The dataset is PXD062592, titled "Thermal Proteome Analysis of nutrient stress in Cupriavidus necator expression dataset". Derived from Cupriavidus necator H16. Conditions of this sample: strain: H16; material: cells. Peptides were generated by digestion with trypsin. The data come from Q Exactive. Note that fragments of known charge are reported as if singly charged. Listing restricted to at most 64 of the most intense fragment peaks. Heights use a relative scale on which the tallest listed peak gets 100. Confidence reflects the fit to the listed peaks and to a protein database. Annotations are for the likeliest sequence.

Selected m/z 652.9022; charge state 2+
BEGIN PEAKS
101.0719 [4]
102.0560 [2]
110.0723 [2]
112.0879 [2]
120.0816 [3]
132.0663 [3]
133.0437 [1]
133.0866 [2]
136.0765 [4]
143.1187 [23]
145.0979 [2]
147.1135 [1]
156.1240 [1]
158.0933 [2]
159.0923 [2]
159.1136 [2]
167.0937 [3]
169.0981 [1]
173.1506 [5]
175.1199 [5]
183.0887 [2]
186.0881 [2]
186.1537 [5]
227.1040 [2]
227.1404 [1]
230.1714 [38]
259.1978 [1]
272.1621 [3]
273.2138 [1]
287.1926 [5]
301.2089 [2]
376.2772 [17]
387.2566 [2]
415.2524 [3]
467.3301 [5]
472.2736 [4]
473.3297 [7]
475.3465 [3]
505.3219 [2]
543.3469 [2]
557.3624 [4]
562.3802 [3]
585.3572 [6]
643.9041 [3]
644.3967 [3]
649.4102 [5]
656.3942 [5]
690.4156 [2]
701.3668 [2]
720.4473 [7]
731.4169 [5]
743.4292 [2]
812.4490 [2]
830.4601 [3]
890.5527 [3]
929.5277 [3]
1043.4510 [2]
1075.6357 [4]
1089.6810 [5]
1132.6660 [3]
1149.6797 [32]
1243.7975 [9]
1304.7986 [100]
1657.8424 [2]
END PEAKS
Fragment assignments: 376.2772 (y1), 475.3465 (y2), 562.3802 (y3), 649.4102 (y4), 720.4473 (y5), 890.5527 (y7), 287.1926 (b1), 415.2524 (b2), 472.2736 (b3), 585.3572 (b4), 656.3942 (b5), 743.4292 (b6), 830.4601 (b7), 929.5277 (b8), 812.4490 (b7-H2O), 259.1978 (a1), 387.2566 (a2), 557.3624 (a4), 643.9041 (precursor-H2O²⁺), 1304.7986 (precursor), 272.1621 (int IAS), 101.0719 (imm(Q)), 230.1714 (tag ion)
Ranked matches:
#1 [TMT6plex]-GQGIASSVK[TMT6plex] (prob. 99%)
Elemental formula: C51[13C]8H103N13[15N]2O17
Calculated mass: 1303.7865 Da
Precursor error: +2.5 ppm
Cleavages seen: 8 of 8
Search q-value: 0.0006
Taxon: Cupriavidus necator
Measured neutral mass: 1303.790 Da
Specificity: one end was not made by the enzyme